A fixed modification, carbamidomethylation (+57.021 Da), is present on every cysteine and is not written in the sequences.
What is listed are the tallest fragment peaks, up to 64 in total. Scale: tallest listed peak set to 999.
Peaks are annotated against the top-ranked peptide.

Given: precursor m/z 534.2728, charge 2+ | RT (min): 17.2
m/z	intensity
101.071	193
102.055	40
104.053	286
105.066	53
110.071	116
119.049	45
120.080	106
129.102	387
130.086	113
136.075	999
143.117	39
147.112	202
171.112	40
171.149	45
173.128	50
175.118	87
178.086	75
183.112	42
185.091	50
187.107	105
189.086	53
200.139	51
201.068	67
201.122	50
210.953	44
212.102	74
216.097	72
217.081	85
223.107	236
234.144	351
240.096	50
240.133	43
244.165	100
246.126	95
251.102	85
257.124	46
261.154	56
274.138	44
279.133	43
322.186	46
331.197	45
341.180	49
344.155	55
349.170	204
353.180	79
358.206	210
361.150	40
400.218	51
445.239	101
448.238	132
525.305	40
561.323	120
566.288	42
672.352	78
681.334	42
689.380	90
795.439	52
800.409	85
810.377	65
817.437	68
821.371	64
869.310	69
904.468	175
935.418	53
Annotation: 101.071 = immonium Q; 129.102 = y1-H2O; 130.086 = y1-NH3; 136.075 = immonium Y; 147.112 = y1; 216.097 = int SQ; 223.107 = a2; 234.144 = y2; 251.102 = b2; 257.124 = int QQ; 344.155 = int SQQ; 349.170 = y3; 361.150 = b3-H2O; 400.218 = y7-H2O++; 448.238 = y4; 561.323 = y5; 672.352 = y6-NH3; 689.380 = y6; 800.409 = y7-NH3; 817.437 = y7; 904.468 = y8
Match: YSQQLVDSK
Match confidence: 0.99
Mods: none; Precursor error: +1.5 ppm; Bonds covered: 8 of 8; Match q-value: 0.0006; Protein: Coiled-coil domain-containing protein 151-like (LOC116308129, A0A6P8J9D0); Neutral mass: 1066.531 Da; Stretches of unproven order: none

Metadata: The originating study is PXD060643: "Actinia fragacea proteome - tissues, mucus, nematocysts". The biological material was derived from Actinia fragacea. Cleavage enzyme: trypsin. Data acquired on Q Exactive HF.